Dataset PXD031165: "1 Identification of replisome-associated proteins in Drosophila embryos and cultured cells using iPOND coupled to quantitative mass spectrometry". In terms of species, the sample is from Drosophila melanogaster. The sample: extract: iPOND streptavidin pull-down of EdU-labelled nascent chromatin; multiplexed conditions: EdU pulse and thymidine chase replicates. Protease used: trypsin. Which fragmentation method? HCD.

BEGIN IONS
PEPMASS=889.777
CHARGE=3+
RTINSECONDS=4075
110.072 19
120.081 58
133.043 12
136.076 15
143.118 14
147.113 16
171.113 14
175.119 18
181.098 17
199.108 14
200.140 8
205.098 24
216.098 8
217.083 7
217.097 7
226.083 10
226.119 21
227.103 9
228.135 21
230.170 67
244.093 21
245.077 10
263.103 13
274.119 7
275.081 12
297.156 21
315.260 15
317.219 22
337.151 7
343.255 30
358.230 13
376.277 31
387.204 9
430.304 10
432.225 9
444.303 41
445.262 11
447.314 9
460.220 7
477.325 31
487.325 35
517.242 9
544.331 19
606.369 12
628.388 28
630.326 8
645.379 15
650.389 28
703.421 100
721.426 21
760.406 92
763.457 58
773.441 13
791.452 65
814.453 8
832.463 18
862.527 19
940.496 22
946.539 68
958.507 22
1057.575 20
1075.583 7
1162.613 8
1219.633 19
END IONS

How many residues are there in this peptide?
The peptide is 19 residues long.

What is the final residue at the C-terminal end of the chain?
Lysine (K).

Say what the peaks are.
mz,ion
376.277,y_1
477.325,y_2
606.369,y_3
703.421,y_4
832.463,y_5
1219.633,y_8
358.230,b_1
445.262,b_2
544.331,b_3
645.379,b_4
760.406,b_5
958.507,b_7
1057.575,b_8
814.453,y_5-H2O
940.496,b_7-H2O
120.081,imm. F
133.043,imm. C(cam)
230.170,tag ion

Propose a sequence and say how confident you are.
1. (tmt)-QSVTDPTVFDEC(cam)NLEPETK(tmt) [99%]